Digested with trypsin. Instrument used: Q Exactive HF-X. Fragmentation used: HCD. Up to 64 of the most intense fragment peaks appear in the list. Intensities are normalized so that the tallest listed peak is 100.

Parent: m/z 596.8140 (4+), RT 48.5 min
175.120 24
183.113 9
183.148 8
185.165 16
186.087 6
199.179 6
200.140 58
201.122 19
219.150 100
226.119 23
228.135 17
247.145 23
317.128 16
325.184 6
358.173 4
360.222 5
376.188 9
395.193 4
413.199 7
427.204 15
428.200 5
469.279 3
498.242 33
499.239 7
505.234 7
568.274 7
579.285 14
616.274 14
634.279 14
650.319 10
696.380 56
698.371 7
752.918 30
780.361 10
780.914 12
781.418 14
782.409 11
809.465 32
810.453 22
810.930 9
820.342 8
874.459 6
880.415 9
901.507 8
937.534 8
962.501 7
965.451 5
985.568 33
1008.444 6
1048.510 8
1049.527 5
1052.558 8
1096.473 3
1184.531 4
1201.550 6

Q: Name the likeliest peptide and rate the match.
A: FVEFNKDPLNQDKIVVAHDR (confidence 0.99)

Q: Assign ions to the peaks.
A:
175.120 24 y1
183.113 9 none
183.148 8 none
185.165 16 none
186.087 6 none
199.179 6 none
200.140 58 int. LN-CO
201.122 19 none
219.150 100 a2
226.119 23 none
228.135 17 int. LN
247.145 23 b2
317.128 16 none
325.184 6 none
358.173 4 b3-H2O
360.222 5 none
376.188 9 b3
395.193 4 none
413.199 7 none
427.204 15 y3
428.200 5 none
469.279 3 y8++
498.242 33 y4
499.239 7 none
505.234 7 none
568.274 7 int. PLNQD
579.285 14 none
616.274 14 none
634.279 14 none
650.319 10 none
696.380 56 y6
698.371 7 none
752.918 30 y13++
780.361 10 none
780.914 12 none
781.418 14 none
782.409 11 none
809.465 32 y7
810.453 22 none
810.930 9 none
820.342 8 none
874.459 6 none
880.415 9 b7
901.507 8 none
937.534 8 none
962.501 7 none
965.451 5 none
985.568 33 none
1008.444 6 none
1048.510 8 none
1049.527 5 none
1052.558 8 none
1096.473 3 none
1184.531 4 none
1201.550 6 none

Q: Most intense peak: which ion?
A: The peak at m/z 219.150 is assigned to a2, which represents the first 2 residues (FV), charge 1+, minus CO.